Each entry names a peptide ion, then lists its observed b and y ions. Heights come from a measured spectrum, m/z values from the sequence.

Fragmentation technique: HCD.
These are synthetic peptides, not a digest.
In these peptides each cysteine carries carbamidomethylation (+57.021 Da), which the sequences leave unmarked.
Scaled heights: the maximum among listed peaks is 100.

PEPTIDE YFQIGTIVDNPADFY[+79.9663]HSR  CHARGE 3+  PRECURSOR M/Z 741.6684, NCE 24
  175.119 [2] "y1"
  311.139 [17] "b2"
  439.198 [32] "b3"
  552.282 [9] "b4"
  593.737 [8] "y9(2+)"
  651.251 [10] "y10(2+)"
  700.785 [21] "y11(2+)"
  757.327 [19] "y12(2+)"
  789.308 [2] "y5"
  807.851 [18] "y13(2+)"
  836.362 [100] "y14(2+)"
  892.904 [67] "y15(2+)"
  904.335 [2] "y6"
  956.933 [21] "y16(2+)"
  1030.467 [3] "y17(2+)"
  1072.425 [8] "y8"
  1186.468 [3] "y9"
  1301.495 [2] "y10"

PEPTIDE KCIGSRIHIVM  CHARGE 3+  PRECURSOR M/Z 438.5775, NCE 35
  150.058 [27] "y1"
  249.127 [12] "y2"
  289.133 [3] "b2"
  351.689 [2] "b6(2+)"
  408.231 [2] "b7(2+)"
  476.761 [100] "b8(2+)"
  533.303 [21] "b9(2+)"
  582.837 [2] "b10(2+)"
  952.515 [4] "b8"

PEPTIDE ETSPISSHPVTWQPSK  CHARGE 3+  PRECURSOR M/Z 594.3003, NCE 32
  147.113 [17] "y1"
  231.098 [11] "b2"
  234.145 [13] "y2"
  318.130 [1] "b3"
  331.198 [100] "y3"
  423.229 [1] "y7(2+)"
  459.256 [8] "y4"
  471.756 [35] "y8(2+)"
  540.285 [22] "y9(2+)"
  583.801 [9] "y10(2+)"
  627.317 [92] "y11(2+)"
  645.336 [13] "y5"
  683.859 [46] "y12(2+)"
  732.386 [61] "y13(2+)"
  746.383 [34] "y6"
  775.902 [30] "y14(2+)"
  826.426 [2] "y15(2+)"
  845.452 [10] "y7"
  942.504 [91] "y8"
  1079.563 [4] "y9"
  1166.595 [3] "y10"
  1253.627 [7] "y11"
  1366.711 [1] "y12"

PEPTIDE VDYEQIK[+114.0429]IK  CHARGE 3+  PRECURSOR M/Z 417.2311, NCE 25
  147.113 [31] "y1"
  215.103 [24] "b2"
  260.197 [39] "y2"
  378.166 [13] "b3"
  502.335 [100] "y3"
  507.209 [16] "b4"
  518.295 [11] "y7(2+)"
  575.809 [12] "y8(2+)"
  615.419 [38] "y4"
  635.267 [25] "b5"
  743.477 [30] "y5"
  748.351 [4] "b6"
  872.520 [24] "y6"

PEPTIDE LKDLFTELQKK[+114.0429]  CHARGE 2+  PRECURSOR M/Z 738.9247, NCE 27
  242.186 [55] "b2"
  261.156 [78] "y1"
  357.213 [64] "b3"
  389.251 [54] "y2"
  470.297 [32] "b4"
  504.280 [12] "y7(2+)"
  517.309 [32] "y3"
  617.366 [37] "b5"
  630.393 [46] "y4"
  682.383 [72] "y10(2+)"
  718.413 [11] "b6"
  759.436 [43] "y5"
  847.456 [30] "b7"
  860.484 [100] "y6"
  960.540 [24] "b8"
  1007.552 [78] "y7"
  1088.599 [27] "b9"
  1120.636 [42] "y8"
  1216.694 [24] "b10"
  1235.663 [99] "y9"

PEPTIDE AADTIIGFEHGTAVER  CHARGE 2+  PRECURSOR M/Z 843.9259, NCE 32
  143.081 [5] "b2"
  175.119 [11] "y1"
  258.108 [12] "b3"
  304.162 [4] "y2"
  359.156 [42] "b4"
  403.230 [2] "y3"
  449.723 [2] "y8(2+)"
  472.240 [18] "b5"
  474.267 [4] "y4"
  523.257 [3] "y9(2+)"
  551.767 [17] "y10(2+)"
  575.315 [3] "y5"
  585.324 [3] "b6"
  608.309 [22] "y11(2+)"
  632.336 [20] "y6"
  642.346 [2] "b7"
  664.852 [6] "y12(2+)"
  715.375 [9] "y13(2+)"
  769.395 [31] "y7"
  772.889 [4] "y14(2+)"
  808.407 [1] "y15(2+)"
  898.438 [21] "y8"
  1045.506 [21] "y9"
  1055.516 [2] "b10"
  1102.528 [100] "y10"
  1215.612 [70] "y11"
  1284.622 [1] "b13"
  1328.696 [11] "y12"
  1429.743 [2] "y13"

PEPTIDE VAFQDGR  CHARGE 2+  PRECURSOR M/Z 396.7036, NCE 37
  171.113 [19] "b2"
  175.119 [13] "y1"
  232.140 [100] "y2"
  347.167 [24] "y3"
  475.226 [26] "y4"
  622.294 [44] "y5"
  693.331 [36] "y6"

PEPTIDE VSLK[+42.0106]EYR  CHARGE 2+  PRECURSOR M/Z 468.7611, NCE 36
  175.119 [21] "y1"
  187.108 [17] "b2"
  319.169 [8] "y4(2+)"
  338.182 [45] "y2"
  375.711 [7] "y5(2+)"
  419.227 [1] "y6(2+)"
  467.225 [38] "y3"
  637.330 [91] "y4"
  750.414 [59] "y5"
  837.446 [100] "y6"

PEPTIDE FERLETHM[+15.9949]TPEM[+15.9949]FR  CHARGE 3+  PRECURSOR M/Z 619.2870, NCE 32
  175.119 [11] "y1"
  277.118 [3] "b2"
  322.187 [3] "y2"
  348.163 [19] "y5(2+)"
  398.687 [6] "y6(2+)"
  433.219 [6] "b3"
  457.230 [83] "b7(2+)"
  469.223 [6] "y3"
  530.748 [59] "b8(2+)"
  581.271 [31] "b9(2+)"
  591.258 [8] "y9(2+)"
  675.346 [42] "b5"
  694.319 [2] "b11(2+)"
  695.318 [100] "y5"
  776.394 [55] "b6"
  796.366 [50] "y6"
  913.453 [38] "b7"
  943.401 [17] "y7"

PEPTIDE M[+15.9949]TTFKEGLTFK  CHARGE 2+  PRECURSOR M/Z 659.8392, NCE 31
  147.113 [100] "y1"
  249.090 [75] "b2"
  294.181 [75] "y2"
  350.138 [29] "b3"
  395.229 [35] "y3"
  411.740 [5] "y7(2+)"
  485.274 [24] "y8(2+)"
  513.252 [6] "b9(2+)"
  535.798 [61] "y9(2+)"
  565.334 [53] "y5"
  586.322 [30] "y10(2+)"
  694.377 [71] "y6"
  754.344 [8] "b6"
  811.365 [6] "b7"
  822.472 [80] "y7"
  924.450 [45] "b8"
  969.540 [73] "y8"
  1025.497 [58] "b9"
  1070.588 [83] "y9"
  1171.636 [21] "y10"
  1172.566 [9] "b10"

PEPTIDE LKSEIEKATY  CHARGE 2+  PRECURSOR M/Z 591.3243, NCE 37
  182.081 [100] "y1"
  242.186 [82] "b2"
  283.129 [80] "y2"
  329.218 [22] "b3"
  354.166 [8] "y3"
  458.261 [17] "b4"
  482.261 [80] "y4"
  500.787 [6] "b9(2+)"
  534.782 [26] "y9(2+)"
  611.304 [35] "y5"
  700.388 [11] "b6"
  724.388 [18] "y6"
  828.483 [8] "b7"
  853.430 [9] "y7"
  899.520 [8] "b8"
  940.462 [43] "y8"
  1068.557 [5] "y9"

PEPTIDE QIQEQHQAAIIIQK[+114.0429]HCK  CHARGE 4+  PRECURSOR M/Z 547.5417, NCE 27
  147.113 [14] "y1"
  242.150 [24] "b2"
  307.143 [25] "y2"
  407.703 [8] "y5(2+)"
  444.202 [21] "y3"
  446.717 [16] "b7(2+)"
  464.245 [29] "y6(2+)"
  517.754 [7] "b9(2+)"
  520.787 [43] "y7(2+)"
  520.952 [37] "y12(3+)"
  563.639 [16] "y13(3+)"
  577.329 [30] "y8(2+)"
  606.653 [79] "y14(3+)"
  612.848 [31] "y9(2+)"
  630.838 [5] "b11(2+)"
  648.366 [49] "y10(2+)"
  649.339 [100] "y15(3+)"
  686.340 [31] "y4"
  687.034 [17] "y16(3+)"
  687.380 [31] "b12(2+)"
  712.396 [39] "y11(2+)"
  764.369 [8] "b6"
  780.925 [23] "y12(2+)"
  814.399 [37] "y5"
  892.427 [8] "b7"
  927.483 [31] "y6"
  1040.567 [17] "y7"

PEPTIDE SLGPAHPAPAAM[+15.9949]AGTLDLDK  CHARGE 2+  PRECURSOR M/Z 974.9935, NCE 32
  147.113 [19] "y1"
  201.123 [5] "b2"
  258.145 [3] "b3"
  262.140 [38] "y2"
  375.224 [34] "y3"
  426.235 [7] "b5"
  485.759 [6] "b11(2+)"
  490.251 [25] "y4"
  559.277 [8] "b12(2+)"
  563.294 [100] "b6"
  594.795 [4] "b13(2+)"
  603.335 [13] "y5"
  609.805 [6] "y12(2+)"
  623.306 [3] "b14(2+)"
  660.346 [11] "b7"
  673.830 [7] "b15(2+)"
  693.850 [4] "y14(2+)"
  704.383 [8] "y6"
  730.372 [9] "b16(2+)"
  731.383 [36] "b8"
  761.404 [18] "y7"
  762.380 [13] "y15(2+)"
  787.885 [3] "b17(2+)"
  832.441 [13] "y8"
  846.425 [8] "y17(2+)"
  874.935 [14] "y18(2+)"
  899.473 [9] "b10"
  970.510 [18] "b11"
  979.477 [5] "y9"
  1050.514 [5] "y10"
  1117.546 [8] "b12"
  1188.583 [8] "b13"
  1218.604 [28] "y12"
  1289.641 [8] "y13"
  1346.652 [4] "b15"
  1386.693 [64] "y14"
  1459.736 [7] "b16"
  1574.763 [8] "b17"
  1687.847 [3] "b18"